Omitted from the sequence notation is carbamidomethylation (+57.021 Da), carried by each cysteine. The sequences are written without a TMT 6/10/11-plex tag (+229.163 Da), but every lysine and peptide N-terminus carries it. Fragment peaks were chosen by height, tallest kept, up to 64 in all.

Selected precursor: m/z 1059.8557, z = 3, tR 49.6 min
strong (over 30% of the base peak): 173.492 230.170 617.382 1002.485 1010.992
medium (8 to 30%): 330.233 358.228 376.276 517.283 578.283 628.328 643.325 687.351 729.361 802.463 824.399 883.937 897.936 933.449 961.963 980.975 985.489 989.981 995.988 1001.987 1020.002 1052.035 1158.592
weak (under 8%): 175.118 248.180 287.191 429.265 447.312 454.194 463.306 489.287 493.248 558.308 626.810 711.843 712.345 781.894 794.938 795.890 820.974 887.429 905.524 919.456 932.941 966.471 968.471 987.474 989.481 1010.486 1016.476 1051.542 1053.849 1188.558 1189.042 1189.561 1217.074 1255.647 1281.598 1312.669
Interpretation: GAP(+15.99)GDRGEP(+15.99)GPP(+15.99)GPAGFAGPP(+15.99)GADGQP(+15.99)GAK (70%)
Measured neutral mass: 3176.545 Da
Annotation: 376.28: y1 +K, 447.31: y2 +A, 617.38: y4 +P(+15.99)G, 802.46: y6 +GQ, 1158.59: y10, 1255.65: y11 +P, 628.33: y11 2+, 1312.67: y12 +G, 287.19: b1 +G, 358.23: b2 +A, 643.33: b5 +P(+15.99)GD, 985.49: b8 +RGE, 493.25: b8 2+, 578.28: b10 2+ +P(+15.99)G, 626.81: b11 2+ +P, 711.84: b13 2+ +P(+15.99)G, 795.89: b15 2+ +PA, 824.40: b16 2+ +G, 897.94: b17 2+ +F, 933.45: b18 2+ +A, 961.96: b19 2+ +G, 1010.49: b20 2+ +P, 1188.56: b24 2+, 1217.07: b25 2+ +G, 968.47: b8-NH3, 330.23: a2, 1053.85: parent-H2O 3+, 454.19: internal PP(+15.99)GAD, 230.17: tag ion, 712.35: b13 2+ 13C

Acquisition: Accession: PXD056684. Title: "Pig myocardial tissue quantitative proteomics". Organism: Sus scrofa domesticus. Recorded for this sample: strain: Large White; material: myocardial tissue. Protease used: trypsin. Peptides were fragmented with HCD and the spectra were recorded on Orbitrap Fusion.